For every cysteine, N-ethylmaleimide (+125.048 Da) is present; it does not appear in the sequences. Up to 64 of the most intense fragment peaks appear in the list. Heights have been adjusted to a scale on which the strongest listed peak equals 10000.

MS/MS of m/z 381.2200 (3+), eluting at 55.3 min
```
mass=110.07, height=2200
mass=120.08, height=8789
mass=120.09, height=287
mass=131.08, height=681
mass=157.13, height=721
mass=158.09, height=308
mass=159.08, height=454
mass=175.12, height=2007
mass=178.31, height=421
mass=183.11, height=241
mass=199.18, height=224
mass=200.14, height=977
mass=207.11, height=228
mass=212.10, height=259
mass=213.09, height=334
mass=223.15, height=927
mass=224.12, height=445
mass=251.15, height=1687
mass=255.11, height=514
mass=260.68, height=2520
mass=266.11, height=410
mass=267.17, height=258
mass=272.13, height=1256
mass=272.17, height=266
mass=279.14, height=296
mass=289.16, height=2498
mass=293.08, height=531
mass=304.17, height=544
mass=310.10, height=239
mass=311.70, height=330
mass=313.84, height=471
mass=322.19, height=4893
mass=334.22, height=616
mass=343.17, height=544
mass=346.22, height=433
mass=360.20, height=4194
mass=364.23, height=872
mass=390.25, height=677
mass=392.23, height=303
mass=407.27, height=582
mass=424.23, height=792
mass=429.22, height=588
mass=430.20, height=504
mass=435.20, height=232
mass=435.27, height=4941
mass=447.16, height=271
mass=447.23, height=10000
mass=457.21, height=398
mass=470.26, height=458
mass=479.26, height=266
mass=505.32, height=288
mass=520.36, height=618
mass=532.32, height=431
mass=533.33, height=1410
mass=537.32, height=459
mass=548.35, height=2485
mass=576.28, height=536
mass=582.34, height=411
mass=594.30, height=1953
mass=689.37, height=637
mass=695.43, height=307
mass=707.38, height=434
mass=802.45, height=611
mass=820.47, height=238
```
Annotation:
y1 +R	175.12
y2 +N	289.16
y3 +A	360.20
y4 +S	447.23
y4^2	224.12
y5 +F	594.30
y6 +L	707.38
y8^2 +HL	479.26
b3 +AIH	322.19
b4 +L	435.27
b5 +L	548.35
b6 +F	695.43
y1-17	158.09
y2-17	272.13
y3-17	343.17
y4-18	429.22
y4-17	430.20
y5-18	576.28
y6-18	689.37
y7-18	802.45
y8-18^2	470.26
b3-18	304.17
a2	157.13
a4	407.27
a5	520.36
int SA-28	131.08
int SA	159.08
int IH-28	223.15
int IH	251.15
int IHL	364.23
imm. H	110.07
imm. F	120.08
Top candidate: AIHLLFSANR
Est. probability: 99%
Monoisotopic mass: 1140.6404 Da | Precursor error: -1.9 ppm | Explained intensity: 79% | Bonds covered: 8 of 9 | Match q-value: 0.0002 | Measured neutral mass: 1140.638 Da | Order not shown by the fragments: A1-I2

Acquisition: The study's record names Yarrowia lipolytica and Rhodotorula toruloides. The sample: strain: IFO0880; material: cells; method: label-free data-dependent acquisition, Orbitrap Fusion Lumos. The protease here was trypsin. Fragmentation was carried out by HCD.